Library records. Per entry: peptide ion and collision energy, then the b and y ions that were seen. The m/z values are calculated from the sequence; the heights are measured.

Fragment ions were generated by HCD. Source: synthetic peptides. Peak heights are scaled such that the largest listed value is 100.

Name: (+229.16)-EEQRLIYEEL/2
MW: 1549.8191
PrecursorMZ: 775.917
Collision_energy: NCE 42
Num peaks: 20
132.102 39 y1
261.145 5 y2
359.213 82 b1
443.253 37 b5 2+
488.255 100 b2
499.795 40 b6 2+
553.250 4 y4
581.327 28 b7 2+
616.314 47 b3
645.848 46 b8 2+
666.334 5 y5
710.370 23 b9 2+
772.415 14 b4
885.499 7 b5
935.520 5 y7
998.583 5 b6
1063.578 30 y8
1161.646 5 b7
1192.621 23 y9
1290.689 4 b8

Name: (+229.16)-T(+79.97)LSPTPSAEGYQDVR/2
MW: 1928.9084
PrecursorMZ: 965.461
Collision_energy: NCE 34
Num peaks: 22
175.119 20 y1
274.187 100 y2
389.214 2 y3
411.184 20 b1
517.273 2 y4
524.268 3 b2
561.265 5 y10 2+
611.300 5 b3
660.315 2 y12 2+
680.336 2 y5
737.358 20 y6
809.401 3 b5
866.400 4 y7
937.437 5 y8
1024.469 3 y9
1121.522 23 y10
1222.570 3 y11
1319.623 34 y12
1406.655 17 y13
1519.739 14 y14
1541.709 1 b12
1755.804 2 b14

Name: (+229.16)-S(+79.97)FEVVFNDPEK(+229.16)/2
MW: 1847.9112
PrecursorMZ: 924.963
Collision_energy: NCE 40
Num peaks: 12
376.276 46 y1
397.169 8 b1
505.318 5 y2
602.371 100 y3
673.280 7 b3
717.398 6 y4
772.348 5 b4
831.441 4 y5
871.416 2 b5
978.509 6 y6
1077.578 3 y7
1176.646 2 y8

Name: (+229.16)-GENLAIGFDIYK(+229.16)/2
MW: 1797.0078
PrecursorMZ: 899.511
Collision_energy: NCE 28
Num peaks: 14
376.276 60 y1
416.234 20 b2
530.277 20 b3
539.339 40 y2
643.361 40 b4
652.423 100 y3
714.398 80 b5
767.450 20 y4
827.482 80 b6
884.504 20 b7
971.540 80 y6
1084.624 20 y7
1146.599 60 b9
1155.661 20 y8

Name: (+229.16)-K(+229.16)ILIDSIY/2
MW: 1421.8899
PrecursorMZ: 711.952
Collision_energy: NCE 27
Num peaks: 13
182.081 2 y1
295.165 3 y2
463.844 14 b4 2+
521.357 82 b5 2+
564.873 65 b6 2+
587.428 3 b1
621.415 100 b7 2+
700.512 3 b2
813.596 2 b3
926.680 3 b4
1041.707 3 b5
1128.739 4 b6
1241.823 1 b7

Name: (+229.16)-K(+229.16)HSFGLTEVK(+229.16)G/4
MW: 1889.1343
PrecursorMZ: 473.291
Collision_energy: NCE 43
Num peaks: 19
242.167 2 b2 3+
271.178 3 b3 3+
294.218 12 b1 2+
320.201 1 b4 3+
339.208 7 b5 3+
362.747 26 b2 2+
406.263 44 b3 2+
433.297 81 y2
438.274 3 y6 2+
479.797 28 b4 2+
508.308 100 b5 2+
532.366 27 y3
564.850 18 b6 2+
587.428 6 b1
615.374 5 b7 2+
661.408 9 y4
679.895 3 b8 2+
724.487 1 b2
762.456 2 y5

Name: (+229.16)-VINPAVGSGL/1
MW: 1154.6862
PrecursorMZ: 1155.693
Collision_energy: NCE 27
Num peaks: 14
329.239 22 b1
333.177 1 y4
432.245 4 y5
442.323 35 b2
556.366 86 b3
600.335 36 y7
653.418 7 b4
714.378 9 y8
724.456 49 b5
823.524 100 b6
827.462 4 y9
880.545 24 b7
967.577 23 b8
1024.599 11 b9